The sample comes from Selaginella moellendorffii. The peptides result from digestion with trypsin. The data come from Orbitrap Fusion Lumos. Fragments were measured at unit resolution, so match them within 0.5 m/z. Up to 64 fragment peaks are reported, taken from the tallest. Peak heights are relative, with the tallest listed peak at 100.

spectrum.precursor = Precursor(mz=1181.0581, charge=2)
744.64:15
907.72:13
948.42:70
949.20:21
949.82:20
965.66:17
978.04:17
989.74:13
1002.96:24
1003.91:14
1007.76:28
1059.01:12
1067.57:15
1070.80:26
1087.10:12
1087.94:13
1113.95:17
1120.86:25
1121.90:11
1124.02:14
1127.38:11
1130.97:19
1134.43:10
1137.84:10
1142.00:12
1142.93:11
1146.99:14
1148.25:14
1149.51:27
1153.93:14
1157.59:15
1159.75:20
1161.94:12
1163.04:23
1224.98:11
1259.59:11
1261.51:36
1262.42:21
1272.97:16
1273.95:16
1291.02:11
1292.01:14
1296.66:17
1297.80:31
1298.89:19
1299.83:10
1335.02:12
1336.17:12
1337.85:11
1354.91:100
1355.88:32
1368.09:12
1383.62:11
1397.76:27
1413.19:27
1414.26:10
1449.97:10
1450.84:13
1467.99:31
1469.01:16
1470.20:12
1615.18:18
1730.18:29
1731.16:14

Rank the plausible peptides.
NLM[Oxidation]GSIDFLGLNYYTSM[Oxidation]YVK (0.99)

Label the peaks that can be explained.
[(1354.91, "y11"), (1355.88, "y11 isotope"), (1467.99, "y12"), (1297.80, "y10"), (1730.18, "y14"), (1007.76, "b9"), (1070.80, "y8"), (1159.75, "b11-H2O"), (1298.89, "y10 isotope"), (1615.18, "y13"), (1273.95, "b12-H2O"), (1469.01, "y12 isotope"), (744.64, "y6"), (1731.16, "y14 isotope"), (1292.01, "b12"), (989.74, "b9-H2O"), (907.72, "y7"), (1337.85, "y11-NH3"), (1449.97, "y12-H2O")]

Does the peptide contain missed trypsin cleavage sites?
Missed sites: 0.

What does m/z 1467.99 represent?
The signal at m/z 1467.99 corresponds to y12, namely the last 12 residues (LGLNYYTSMYVK), charge 1+.

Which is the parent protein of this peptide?
beta-glucosidase (SELMODRAFT_151109, D8RYS2), residues 313 to 332.

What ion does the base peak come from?
It is y11 at m/z 1354.91: the last 11 residues (GLNYYTSMYVK), charge 1+.